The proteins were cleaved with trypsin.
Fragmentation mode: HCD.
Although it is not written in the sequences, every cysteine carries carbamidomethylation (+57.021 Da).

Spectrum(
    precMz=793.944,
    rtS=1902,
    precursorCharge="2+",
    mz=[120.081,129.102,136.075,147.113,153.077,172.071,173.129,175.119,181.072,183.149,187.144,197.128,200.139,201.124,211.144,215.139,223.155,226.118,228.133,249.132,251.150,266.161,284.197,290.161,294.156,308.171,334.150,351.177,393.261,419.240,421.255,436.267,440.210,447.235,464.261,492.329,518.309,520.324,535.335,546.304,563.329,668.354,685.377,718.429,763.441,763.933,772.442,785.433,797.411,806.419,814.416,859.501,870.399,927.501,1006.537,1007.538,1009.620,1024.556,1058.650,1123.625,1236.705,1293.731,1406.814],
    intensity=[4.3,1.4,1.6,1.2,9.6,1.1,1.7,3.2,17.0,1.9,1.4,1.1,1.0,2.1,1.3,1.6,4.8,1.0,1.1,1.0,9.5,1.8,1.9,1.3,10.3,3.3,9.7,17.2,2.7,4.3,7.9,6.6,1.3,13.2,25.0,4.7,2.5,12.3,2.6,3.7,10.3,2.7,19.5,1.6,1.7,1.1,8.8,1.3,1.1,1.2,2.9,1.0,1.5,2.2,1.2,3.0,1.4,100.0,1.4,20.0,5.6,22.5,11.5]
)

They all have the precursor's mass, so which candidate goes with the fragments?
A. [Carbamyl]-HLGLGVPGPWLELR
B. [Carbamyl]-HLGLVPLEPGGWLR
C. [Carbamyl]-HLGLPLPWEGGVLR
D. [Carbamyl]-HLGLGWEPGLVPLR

B, [Carbamyl]-HLGLVPLEPGGWLR.

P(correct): 0.99
What each peak is:
mz,ion
153.077,a1
175.119,y1
181.072,b1
183.149,internal PL-CO
197.128,internal VP
211.144,internal PL
266.161,a2
284.197,internal LGL
294.156,b2
351.177,b3
436.267,a4
464.261,b4
535.335,a5
563.329,b5
668.354,y6-NH3
685.377,y6
785.433,precursor-NH3^2
814.416,y7
927.501,y8
1006.537,y9-H2O
1007.538,y9-NH3
1024.556,y9
1123.625,y10
1236.705,y11
1293.731,y12
1406.814,y13